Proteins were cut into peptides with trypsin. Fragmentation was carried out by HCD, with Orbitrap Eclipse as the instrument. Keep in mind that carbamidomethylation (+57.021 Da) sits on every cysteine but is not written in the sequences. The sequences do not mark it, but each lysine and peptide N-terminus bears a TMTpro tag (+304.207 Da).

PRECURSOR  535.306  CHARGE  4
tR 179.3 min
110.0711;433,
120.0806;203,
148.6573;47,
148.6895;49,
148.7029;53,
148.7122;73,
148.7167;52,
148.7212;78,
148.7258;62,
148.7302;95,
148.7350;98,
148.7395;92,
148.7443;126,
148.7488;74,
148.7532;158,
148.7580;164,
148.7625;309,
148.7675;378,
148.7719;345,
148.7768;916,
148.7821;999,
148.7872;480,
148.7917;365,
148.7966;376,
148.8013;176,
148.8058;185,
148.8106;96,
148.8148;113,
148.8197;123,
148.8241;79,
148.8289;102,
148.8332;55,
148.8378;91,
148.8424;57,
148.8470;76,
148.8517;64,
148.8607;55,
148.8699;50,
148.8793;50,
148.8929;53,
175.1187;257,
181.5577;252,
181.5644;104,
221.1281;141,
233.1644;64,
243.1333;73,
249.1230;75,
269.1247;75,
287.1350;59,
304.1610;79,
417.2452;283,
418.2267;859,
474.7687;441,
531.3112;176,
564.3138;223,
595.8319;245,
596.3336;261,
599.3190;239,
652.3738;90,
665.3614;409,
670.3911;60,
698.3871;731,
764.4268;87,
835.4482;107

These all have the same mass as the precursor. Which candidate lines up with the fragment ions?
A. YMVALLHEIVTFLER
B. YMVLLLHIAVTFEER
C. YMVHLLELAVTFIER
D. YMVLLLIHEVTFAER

Choice C, YMVHLLELAVTFIER. Match counts for b and y ions: 8 for A, 4 for B, 14 for C and 4 for D.

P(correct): 99%
Peak annotations: 110.0711 is H immonium, 120.0806 is F immonium, 175.1187 is y(1), 287.1350 is y(2)-NH3, 304.1610 is y(2), 417.2452 is y(3), 418.2267 is b(4)^2, 474.7687 is b(5)^2, 531.3112 is b(6)^2, 564.3138 is y(4), 595.8319 is b(7)^2, 596.3336 is b(7)^2 iso1, 599.3190 is b(2), 652.3738 is b(8)^2, 665.3614 is y(5), 670.3911 is a(3), 698.3871 is b(3), 764.4268 is y(6), 835.4482 is b(4)